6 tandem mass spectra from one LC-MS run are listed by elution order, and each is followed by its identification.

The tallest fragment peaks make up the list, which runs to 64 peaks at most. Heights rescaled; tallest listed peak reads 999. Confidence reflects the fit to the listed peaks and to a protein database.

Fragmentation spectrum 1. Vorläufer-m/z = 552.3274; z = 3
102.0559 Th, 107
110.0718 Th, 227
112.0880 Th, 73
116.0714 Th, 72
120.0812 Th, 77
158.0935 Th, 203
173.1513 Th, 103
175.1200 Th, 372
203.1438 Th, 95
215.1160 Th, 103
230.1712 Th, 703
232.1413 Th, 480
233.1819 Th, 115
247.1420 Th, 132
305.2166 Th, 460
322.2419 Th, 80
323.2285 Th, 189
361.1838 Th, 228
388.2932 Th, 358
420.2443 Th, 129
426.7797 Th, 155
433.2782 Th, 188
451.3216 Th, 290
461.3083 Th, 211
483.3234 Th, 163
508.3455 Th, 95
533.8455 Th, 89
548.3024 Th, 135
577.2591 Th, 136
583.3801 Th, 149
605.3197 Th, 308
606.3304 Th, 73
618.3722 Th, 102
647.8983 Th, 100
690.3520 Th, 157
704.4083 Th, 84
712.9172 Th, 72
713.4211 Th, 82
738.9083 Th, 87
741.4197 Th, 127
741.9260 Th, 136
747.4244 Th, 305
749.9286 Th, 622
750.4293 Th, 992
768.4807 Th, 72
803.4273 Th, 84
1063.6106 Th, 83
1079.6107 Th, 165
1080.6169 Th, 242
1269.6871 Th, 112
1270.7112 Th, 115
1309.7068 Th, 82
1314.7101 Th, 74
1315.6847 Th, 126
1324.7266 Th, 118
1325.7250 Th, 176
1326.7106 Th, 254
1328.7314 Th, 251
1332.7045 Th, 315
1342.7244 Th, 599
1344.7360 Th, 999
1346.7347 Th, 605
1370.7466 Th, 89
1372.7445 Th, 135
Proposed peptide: [TMTpro]-DK[TMTpro]ILSEEGR [very high, 99%]
Explained peaks: 102.0559 (imm(E)) | 112.0880 (imm(R-NH3)) | 158.0935 (y(1)-NH3) | 175.1200 (y(1)) | 215.1160 (y(2)-NH3) | 232.1413 (y(2)) | 305.2166 (cleaved tag) | 361.1838 (y(3)) | 420.2443 (b(1)) | 426.7797 (b(2) 2+) | 483.3234 (b(3) 2+) | 577.2591 (y(5)) | 583.3801 (b(5) 2+) | 618.3722 (y(8) 2+) | 647.8983 (b(6) 2+) | 690.3520 (y(6)) | 803.4273 (y(7))

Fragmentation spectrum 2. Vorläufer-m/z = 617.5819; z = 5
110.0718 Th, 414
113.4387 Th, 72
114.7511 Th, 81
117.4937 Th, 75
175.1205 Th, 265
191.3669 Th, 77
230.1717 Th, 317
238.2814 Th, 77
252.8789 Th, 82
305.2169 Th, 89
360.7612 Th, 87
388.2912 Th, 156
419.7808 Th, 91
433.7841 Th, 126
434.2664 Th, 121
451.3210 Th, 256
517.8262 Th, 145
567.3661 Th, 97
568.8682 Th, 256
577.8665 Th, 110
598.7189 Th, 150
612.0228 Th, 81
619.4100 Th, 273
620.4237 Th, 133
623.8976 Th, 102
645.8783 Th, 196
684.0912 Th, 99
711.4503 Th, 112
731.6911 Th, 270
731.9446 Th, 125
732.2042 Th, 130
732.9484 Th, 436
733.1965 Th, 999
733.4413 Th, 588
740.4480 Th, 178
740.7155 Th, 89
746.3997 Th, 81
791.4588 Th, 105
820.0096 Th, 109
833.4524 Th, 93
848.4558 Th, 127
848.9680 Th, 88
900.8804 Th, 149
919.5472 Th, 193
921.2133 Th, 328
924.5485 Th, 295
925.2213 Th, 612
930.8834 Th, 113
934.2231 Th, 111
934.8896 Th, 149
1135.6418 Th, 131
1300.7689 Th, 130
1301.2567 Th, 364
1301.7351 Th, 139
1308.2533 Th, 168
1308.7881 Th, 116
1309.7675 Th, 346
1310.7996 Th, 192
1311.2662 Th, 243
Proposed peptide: [TMTpro]-EK[TMTpro]PAVLK[TMTpro]DQQGQELK[TMTpro]R [high, 90%]
Explained peaks: 175.1205 (y(1)) | 305.2169 (cleaved tag) | 360.7612 (y(3) 2+) | 433.7841 (b(2) 2+) | 434.2664 (b(1)) | 517.8262 (b(4) 2+) | 567.3661 (b(5) 2+) | 598.7189 (b(8) 3+) | 623.8976 (b(6) 2+) | 645.8783 (y(8) 2+) | 684.0912 (b(10) 3+) | 919.5472 (y(10) 2+)

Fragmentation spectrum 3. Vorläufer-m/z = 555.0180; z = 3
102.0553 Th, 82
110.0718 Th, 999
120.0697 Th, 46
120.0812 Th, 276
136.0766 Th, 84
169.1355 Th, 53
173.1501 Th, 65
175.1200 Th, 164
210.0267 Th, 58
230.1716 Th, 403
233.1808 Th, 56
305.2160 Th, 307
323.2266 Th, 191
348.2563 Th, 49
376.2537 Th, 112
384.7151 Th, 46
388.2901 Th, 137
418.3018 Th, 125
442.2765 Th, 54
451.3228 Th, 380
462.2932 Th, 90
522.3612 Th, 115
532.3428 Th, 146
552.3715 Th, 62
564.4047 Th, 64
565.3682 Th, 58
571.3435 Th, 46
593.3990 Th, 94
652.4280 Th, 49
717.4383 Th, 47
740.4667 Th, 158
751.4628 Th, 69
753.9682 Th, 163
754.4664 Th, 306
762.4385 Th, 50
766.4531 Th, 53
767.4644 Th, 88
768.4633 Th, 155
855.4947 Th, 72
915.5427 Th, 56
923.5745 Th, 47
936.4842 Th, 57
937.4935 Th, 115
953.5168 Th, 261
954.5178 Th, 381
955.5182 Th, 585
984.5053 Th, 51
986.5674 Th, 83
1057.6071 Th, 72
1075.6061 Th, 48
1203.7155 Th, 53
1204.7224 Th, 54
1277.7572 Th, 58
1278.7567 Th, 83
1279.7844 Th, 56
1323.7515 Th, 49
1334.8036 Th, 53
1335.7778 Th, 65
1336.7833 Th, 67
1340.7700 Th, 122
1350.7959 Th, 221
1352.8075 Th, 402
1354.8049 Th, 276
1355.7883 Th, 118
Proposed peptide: [TMTpro]-AK[TMTpro]DFAAK[TMTpro] [very high, 99%]
Explained peaks: 120.0812 (imm(F)) | 305.2160 (cleaved tag) | 348.2563 (a(1)) | 376.2537 (b(1)) | 451.3228 (y(1)) | 462.2932 (b(3) 2+) | 522.3612 (y(2)) | 571.3435 (b(5) 2+) | 593.3990 (y(3)) | 740.4667 (y(4)) | 855.4947 (y(5)) | 923.5745 (b(3))

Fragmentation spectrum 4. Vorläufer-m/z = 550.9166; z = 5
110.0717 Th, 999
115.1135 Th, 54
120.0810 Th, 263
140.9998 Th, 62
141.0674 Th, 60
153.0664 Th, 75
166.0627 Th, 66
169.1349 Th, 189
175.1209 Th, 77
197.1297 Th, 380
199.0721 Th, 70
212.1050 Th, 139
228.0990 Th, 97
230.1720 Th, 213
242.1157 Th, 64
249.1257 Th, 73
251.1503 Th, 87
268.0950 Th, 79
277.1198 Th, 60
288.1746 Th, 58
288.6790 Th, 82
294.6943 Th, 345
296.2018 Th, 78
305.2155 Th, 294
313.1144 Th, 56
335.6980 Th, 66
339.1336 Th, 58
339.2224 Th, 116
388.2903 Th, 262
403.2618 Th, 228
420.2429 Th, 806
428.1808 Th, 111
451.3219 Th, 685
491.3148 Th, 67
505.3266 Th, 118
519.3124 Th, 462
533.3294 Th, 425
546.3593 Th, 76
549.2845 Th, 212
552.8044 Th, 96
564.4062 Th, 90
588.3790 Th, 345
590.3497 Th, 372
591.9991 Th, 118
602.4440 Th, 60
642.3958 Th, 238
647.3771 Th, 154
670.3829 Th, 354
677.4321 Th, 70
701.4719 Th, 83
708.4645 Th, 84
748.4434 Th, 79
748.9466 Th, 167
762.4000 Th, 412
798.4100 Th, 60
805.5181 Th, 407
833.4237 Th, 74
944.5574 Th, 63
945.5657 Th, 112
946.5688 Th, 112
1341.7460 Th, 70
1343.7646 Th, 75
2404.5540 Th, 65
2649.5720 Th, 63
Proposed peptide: [TMTpro]-DLHPNTDPFK[TMTpro]FEIHK[TMTpro] [very high, 99%]
Explained peaks: 110.0717 (imm(H)) | 120.0810 (imm(F)) | 212.1050 (PN internal) | 249.1257 (FE-CO internal) | 251.1503 (LH internal) | 277.1198 (FE internal) | 294.6943 (y(2) 2+) | 305.2155 (cleaved tag) | 335.6980 (b(3) 2+) | 420.2429 (b(1)) | 428.1808 (PNTD internal) | 451.3219 (y(1)) | 505.3266 (a(2)) | 533.3294 (b(2)) | 549.2845 (b(7) 2+) | 588.3790 (y(2)) | 590.3497 (y(9) 3+) | 591.9991 (b(10) 3+) | 642.3958 (a(3)) | 670.3829 (b(3)) | 677.4321 (PFK[TMTpro] internal) | 701.4719 (y(3))

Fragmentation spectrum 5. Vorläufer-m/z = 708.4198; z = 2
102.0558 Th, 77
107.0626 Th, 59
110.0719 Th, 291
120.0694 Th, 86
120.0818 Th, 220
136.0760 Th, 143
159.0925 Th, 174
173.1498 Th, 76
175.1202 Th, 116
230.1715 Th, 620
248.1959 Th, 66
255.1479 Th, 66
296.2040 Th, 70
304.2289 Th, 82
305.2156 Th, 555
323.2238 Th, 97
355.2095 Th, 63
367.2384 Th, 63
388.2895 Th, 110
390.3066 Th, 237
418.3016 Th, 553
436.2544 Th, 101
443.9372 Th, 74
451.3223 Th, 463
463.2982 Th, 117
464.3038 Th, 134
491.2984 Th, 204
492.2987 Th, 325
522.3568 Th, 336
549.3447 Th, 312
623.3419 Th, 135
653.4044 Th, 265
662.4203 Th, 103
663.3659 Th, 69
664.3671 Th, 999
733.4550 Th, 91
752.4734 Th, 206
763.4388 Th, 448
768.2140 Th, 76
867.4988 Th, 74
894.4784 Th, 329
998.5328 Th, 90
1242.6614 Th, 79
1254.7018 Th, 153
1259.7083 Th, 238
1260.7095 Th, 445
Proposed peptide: [TMTpro]-LMDVMAK[TMTpro] [very high, 99%]
Explained peaks: 305.2156 (cleaved tag) | 390.3066 (a(1)) | 418.3016 (b(1)) | 451.3223 (y(1)) | 522.3568 (y(2)) | 549.3447 (b(2)) | 653.4044 (y(3)) | 664.3671 (b(3)) | 752.4734 (y(4)) | 763.4388 (b(4)) | 867.4988 (y(5)) | 894.4784 (b(5)) | 998.5328 (y(6))

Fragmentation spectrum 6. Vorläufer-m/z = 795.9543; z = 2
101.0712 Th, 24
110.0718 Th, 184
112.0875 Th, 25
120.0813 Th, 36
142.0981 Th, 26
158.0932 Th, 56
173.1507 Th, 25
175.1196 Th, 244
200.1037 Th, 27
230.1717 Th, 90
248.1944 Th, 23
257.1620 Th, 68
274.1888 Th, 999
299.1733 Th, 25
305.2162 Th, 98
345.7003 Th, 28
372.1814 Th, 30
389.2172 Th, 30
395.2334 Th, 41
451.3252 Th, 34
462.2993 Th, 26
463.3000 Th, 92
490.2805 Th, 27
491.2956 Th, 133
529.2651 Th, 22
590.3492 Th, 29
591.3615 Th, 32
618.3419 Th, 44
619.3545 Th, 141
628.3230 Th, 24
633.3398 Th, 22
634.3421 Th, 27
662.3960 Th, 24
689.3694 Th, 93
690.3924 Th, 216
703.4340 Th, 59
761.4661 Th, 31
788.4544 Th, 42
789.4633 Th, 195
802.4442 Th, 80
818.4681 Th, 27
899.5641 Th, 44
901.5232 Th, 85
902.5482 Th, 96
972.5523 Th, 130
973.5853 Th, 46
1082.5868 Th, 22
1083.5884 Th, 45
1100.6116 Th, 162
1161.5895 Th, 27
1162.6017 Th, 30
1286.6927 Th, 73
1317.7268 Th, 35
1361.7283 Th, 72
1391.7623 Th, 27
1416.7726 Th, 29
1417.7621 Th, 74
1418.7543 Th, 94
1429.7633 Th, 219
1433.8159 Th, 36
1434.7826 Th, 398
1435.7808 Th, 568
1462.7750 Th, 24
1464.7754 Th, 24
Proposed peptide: [TMTpro]-WQAVLAQTDVR [very high, 99%]
Explained peaks: 101.0712 (imm(Q)) | 112.0875 (imm(R-NH3)) | 158.0932 (y(1)-NH3) | 175.1196 (y(1)) | 200.1037 (QA internal) | 257.1620 (y(2)-NH3) | 274.1888 (y(2)) | 299.1733 (QAV internal) | 305.2162 (cleaved tag) | 389.2172 (y(3)) | 463.3000 (a(1)) | 491.2956 (b(1)) | 591.3615 (a(2)) | 619.3545 (b(2)) | 662.3960 (a(3)) | 689.3694 (y(6)) | 690.3924 (b(3)) | 761.4661 (a(4)) | 789.4633 (b(4)) | 802.4442 (y(7)) | 901.5232 (y(8)) | 902.5482 (b(5)) | 972.5523 (y(9)) | 973.5853 (b(6)) | 1083.5884 (y(10)-NH3) | 1100.6116 (y(10)) | 1317.7268 (b(9)) | 1416.7726 (b(10))

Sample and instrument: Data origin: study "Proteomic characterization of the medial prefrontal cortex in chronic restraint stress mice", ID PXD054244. The sample analysed here came from Mus musculus. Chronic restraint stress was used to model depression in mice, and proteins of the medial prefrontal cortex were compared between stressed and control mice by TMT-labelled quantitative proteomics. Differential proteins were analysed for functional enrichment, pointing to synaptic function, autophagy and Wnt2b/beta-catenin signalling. Recorded for this sample: material: medial prefrontal cortex. Proteolytic enzyme: trypsin. These spectra were measured on Orbitrap Fusion Lumos.